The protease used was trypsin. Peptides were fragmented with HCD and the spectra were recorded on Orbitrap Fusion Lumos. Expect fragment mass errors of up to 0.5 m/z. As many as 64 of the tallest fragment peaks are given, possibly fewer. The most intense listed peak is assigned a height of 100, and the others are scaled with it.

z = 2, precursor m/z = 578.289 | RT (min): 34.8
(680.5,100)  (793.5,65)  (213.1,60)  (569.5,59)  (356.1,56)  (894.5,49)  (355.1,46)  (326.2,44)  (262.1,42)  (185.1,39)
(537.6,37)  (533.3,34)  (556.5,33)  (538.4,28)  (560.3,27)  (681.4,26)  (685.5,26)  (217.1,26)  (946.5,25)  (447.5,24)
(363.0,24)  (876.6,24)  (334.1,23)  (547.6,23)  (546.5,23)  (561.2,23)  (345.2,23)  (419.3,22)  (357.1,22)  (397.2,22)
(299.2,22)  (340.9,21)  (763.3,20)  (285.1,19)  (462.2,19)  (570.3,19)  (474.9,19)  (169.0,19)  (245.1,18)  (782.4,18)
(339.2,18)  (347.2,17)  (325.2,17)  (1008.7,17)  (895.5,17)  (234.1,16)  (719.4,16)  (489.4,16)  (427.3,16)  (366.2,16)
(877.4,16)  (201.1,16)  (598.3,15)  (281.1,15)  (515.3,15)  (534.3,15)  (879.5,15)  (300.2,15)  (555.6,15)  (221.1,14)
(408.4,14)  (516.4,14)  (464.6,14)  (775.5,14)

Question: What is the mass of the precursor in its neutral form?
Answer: First m/z − 1.00728, then × 2: 1154.563 Da.

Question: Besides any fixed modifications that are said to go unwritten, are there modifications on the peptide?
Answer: Yes. To report: oxidation on M1.

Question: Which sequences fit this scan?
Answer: M[Oxidation]NTIFADLSK
Confidence: near certain, 99%

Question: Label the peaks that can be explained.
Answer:
y2-NH3: 217.1
y2 or a2: 234.1
b2-NH3: 245.1
b2: 262.1
y6 2+: 340.9
b3-H2O: 345.2
y3: 347.2
y7 2+: 397.2
y4: 462.2
y5-H2O: 515.3
y5: 533.3
y5 iso1: 534.3
prec-H2O 2+: 569.5
y6: 680.5
y6 iso1: 681.4
y7: 793.5
y8: 894.5
y8 iso1: 895.5
y9: 1008.7

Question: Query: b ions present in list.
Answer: b2.

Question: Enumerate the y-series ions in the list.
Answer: y3, y4, y5, y6, y7, y8 and y9.

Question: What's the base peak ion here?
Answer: m/z 680.5 = y6; the last 6 residues (FADLSK), charge 1+.